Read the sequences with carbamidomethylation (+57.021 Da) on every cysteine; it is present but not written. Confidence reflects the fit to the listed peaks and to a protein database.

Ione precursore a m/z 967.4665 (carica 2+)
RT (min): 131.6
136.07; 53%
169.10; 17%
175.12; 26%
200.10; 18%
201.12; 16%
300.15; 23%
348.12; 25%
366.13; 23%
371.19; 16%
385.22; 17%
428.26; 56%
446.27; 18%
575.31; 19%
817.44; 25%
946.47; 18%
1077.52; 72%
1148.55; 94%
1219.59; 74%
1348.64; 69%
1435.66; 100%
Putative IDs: {"LADAQSEAAMEEIEATVR": 0.99}
Mods: none; Chemical formula: C79H132N22O32S; Error: +4.4 ppm; Protein match: Iron-sulfur cluster co-chaperone protein HscB (Hscb, Q8K3A0); Species: Mus musculus; Residues whose order the peaks leave open: L1-D3, E12-I13, A15-V17
Peak identities: y1+ 175.12 | y4+ 446.27 | y5+ 575.31 | y7+ 817.44 | y8+ 946.47 | y9+ 1077.52 | y10+ 1148.55 | y11+ 1219.59 | y12+ 1348.64 | y13+ 1435.66 | b3+ 300.15 | b4+ 371.19 | y4-H2O+ 428.26 | int AQ 200.10 | int TV 201.12

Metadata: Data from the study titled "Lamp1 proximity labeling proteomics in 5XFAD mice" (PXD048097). Sample organism: Mus musculus. Digestion: trypsin. Mass spectrometer Q Exactive, fragmentation HCD.